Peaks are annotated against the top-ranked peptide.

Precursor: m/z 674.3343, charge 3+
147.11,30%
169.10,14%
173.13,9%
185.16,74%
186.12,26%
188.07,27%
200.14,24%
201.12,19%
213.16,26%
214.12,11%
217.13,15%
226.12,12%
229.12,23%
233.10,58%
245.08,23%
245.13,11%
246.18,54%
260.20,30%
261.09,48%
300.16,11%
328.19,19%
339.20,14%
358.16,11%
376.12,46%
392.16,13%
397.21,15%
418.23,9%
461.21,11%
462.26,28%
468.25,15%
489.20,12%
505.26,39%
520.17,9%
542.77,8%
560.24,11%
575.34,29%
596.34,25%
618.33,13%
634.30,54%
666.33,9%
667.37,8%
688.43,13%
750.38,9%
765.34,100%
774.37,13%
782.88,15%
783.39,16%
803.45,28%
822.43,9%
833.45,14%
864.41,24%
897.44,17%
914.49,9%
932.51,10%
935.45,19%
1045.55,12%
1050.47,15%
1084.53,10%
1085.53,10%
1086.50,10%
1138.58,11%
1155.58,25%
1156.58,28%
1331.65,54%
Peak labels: 147.11 = y1 +K | 260.20 = y2 +L | 462.26 = y4 +SD | 575.34 = y5 +I | 688.43 = y6 +I | 803.45 = y7 +D | 1045.55 = y9 +NQ | 782.88 = y13^2 | 213.16 = b2 +VI | 328.19 = b3 +D | 914.49 = y8-NH3 | 1156.58 = y10-NH3 | 774.37 = y13-NH3^2 | 185.16 = a2 | 358.16 = int IDE | 489.20 = int DEPF | 783.39 = y13^2 13C
First choice: VIDEPFM(+15.99)QNQDIISDLK
Estimated probability: 99%
Other candidates: -
Modified residues: oxidation on M7; Measured neutral mass: 2019.981 Da

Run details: The origin of the sample is Maribacter sp. MAR_2009_72. The sample: strain: MAR_2009_72 (DSM 29384); material: cells; medium: HaHa_100V with 0.3 g/L casamino acids; treatment: galactose; dose: 2 g/L; time: harvest at OD600 0.25. The enzyme used for digestion was trypsin. Which instrument and fragmentation? Q Exactive HF and HCD.